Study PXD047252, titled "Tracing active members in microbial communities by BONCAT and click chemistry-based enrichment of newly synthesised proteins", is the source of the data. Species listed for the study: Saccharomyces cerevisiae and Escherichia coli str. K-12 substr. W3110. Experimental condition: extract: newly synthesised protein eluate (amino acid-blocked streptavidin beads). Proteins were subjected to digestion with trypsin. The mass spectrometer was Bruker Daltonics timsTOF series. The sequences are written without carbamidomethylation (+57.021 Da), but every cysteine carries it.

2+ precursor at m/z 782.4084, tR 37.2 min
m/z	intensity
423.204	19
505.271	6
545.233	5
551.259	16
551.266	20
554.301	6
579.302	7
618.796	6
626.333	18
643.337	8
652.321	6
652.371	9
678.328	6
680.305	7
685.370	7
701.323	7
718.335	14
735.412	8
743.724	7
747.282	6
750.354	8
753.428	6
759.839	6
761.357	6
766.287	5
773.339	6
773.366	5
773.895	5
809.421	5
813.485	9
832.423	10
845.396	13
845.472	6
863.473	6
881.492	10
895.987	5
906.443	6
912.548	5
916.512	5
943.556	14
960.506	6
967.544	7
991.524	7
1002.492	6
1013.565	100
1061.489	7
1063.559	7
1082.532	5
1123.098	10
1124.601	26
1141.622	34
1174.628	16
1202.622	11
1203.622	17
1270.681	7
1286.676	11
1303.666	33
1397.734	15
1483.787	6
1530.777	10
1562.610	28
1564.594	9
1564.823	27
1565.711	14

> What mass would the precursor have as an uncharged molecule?
First m/z − 1.00728, then × 2: 1562.802 Da.

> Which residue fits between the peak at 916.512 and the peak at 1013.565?
The separation is 97.053, consistent with proline (P) at residue mass 97.053.

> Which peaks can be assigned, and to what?
423.204: b3, 551.259: b4, 626.333: y11-H2O++, 643.337: b11-H2O++, 773.895: parent-NH3++, 832.423: b7, 845.472: y7, 916.512: y8, 1013.565: y9, 1124.601: y10-NH3, 1141.622: y10, 1174.628: a10, 1202.622: b10, 1286.676: b11-NH3, 1303.666: b11

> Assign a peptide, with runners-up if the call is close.
FFQQPALRDVTIE - secure, 99%

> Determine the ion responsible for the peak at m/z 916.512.
Identity of m/z 916.512: y8 - the last 8 residues (ALRDVTIE), charge 1+.